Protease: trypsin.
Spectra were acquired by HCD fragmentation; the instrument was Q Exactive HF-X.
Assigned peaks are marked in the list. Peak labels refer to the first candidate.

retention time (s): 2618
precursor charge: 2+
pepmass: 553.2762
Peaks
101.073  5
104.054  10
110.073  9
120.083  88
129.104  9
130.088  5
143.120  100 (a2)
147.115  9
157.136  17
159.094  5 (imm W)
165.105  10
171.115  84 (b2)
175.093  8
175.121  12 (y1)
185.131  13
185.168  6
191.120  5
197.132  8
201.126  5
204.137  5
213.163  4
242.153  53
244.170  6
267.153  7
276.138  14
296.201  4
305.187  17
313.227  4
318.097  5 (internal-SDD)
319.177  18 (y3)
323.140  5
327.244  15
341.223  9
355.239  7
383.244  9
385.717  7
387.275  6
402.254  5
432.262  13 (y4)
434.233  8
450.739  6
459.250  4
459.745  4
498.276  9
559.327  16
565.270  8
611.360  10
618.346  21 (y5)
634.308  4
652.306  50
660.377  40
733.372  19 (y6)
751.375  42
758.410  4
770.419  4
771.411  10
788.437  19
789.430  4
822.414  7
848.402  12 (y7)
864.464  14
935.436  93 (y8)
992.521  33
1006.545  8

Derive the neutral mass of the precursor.
Applying (m/z − 1.00728) × 2 yields 1104.538 Da.

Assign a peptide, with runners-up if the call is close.
  AVSDDWLGSR [99%]

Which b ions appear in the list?
b2.

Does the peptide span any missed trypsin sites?
No missed cleavages.